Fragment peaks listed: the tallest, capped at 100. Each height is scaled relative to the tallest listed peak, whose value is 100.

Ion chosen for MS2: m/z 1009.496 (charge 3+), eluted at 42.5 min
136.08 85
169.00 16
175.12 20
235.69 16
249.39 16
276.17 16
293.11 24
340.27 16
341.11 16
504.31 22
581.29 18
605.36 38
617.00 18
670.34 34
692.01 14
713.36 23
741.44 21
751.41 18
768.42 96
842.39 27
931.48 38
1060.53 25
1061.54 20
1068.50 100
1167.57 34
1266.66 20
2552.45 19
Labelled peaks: {"y1 +R": 175.12, "y2 +T": 276.17, "y5 +NWH": 713.36, "y6 +E": 842.39, "y8 +PE": 1068.50, "y9 +V": 1167.57, "b2 +[+304.2071]-AQ": 504.31, "b3 +T": 605.36, "b4 +Y": 768.42, "b5 +Y": 931.48, "b6 +E": 1060.53, "y4-H2O": 581.29, "int YE": 293.11, "imm. Y": 136.08}
Suggested sequence: [+304.2071]-AQTYYETLEQNDVVPEENWHTR
Posterior probability: 0.90
Mods: a TMTpro tag on the N-terminus
Molecular formula: C127[13C]7H197N33[15N]2O45
Explained intensity: 70%
Source protein: DENN domain-containing protein 5A (Dennd5a, Q6PAL8)
Taxon: Mus musculus
Measured neutral mass: 3025.466 Da
Stretches of unproven order: A1-Q2, T7-V13, P15-E16, N18-H20

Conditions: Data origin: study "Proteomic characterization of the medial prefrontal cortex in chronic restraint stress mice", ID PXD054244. Taxonomy: Mus musculus. Chronic restraint stress was used to model depression in mice, and proteins of the medial prefrontal cortex were compared between stressed and control mice by TMT-labelled quantitative proteomics. Differential proteins were analysed for functional enrichment, pointing to synaptic function, autophagy and Wnt2b/beta-catenin signalling. Recorded for this sample: material: medial prefrontal cortex. The proteins underwent trypsin digestion. The data come from Orbitrap Fusion Lumos.